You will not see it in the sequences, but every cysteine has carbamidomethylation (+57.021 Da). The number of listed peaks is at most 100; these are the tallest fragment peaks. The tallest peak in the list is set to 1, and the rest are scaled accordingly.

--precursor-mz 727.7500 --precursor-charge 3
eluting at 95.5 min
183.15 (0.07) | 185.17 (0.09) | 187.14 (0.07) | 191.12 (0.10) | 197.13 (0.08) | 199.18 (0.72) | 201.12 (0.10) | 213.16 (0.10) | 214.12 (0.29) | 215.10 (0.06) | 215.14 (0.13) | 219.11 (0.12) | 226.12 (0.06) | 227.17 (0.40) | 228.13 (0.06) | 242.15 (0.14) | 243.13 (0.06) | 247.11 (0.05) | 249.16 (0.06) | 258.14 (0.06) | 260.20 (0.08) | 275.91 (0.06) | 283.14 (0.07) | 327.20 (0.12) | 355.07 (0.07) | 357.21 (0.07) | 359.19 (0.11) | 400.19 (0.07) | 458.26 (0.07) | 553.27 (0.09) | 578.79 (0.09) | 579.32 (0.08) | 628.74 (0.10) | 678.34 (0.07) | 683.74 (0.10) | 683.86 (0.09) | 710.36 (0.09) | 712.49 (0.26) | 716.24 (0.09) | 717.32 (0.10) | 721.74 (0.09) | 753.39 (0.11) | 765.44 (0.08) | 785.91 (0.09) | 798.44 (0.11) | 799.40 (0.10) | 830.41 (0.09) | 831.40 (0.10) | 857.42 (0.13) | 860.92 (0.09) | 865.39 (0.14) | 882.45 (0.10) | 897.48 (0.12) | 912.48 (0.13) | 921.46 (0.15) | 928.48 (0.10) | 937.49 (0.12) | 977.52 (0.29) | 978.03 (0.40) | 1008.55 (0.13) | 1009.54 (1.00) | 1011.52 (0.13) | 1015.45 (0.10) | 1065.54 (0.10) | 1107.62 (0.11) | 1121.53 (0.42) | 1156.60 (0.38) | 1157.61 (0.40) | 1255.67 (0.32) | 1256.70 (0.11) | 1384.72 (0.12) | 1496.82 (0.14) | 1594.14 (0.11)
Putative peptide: LLTSGIVIQVFPLHDSEALK isolated at M+1 (prob. 85%)
Formula: C101H166N24O29 | Taxon: Homo sapiens | Neutral mass: 2180.228 Da (M+1 peak) | Order not fixed by the main ion series: T3-I6, I8-Q9, H14-A18, L19-K20
Assigned peaks:
  260.20 y2
  799.40 y7
  400.19 y7^2
  912.48 y8
  1009.54 y9
  1156.60 y10
  578.79 y10^2
  1255.67 y11
  1496.82 y13
  798.44 y14^2
  977.52 y18^2
  227.17 b2
  683.86 y12-NH3^2
  1008.55 b19-H2O^2
  199.18 a2
  721.74 parent-NH3^3
  258.14 internal SGI
  357.21 internal SGIV
  359.19 internal LTSG
  1157.61 y10 iso1

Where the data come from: Source organism: Homo sapiens. The protease here was trypsin. Note that fragmentation was by HCD.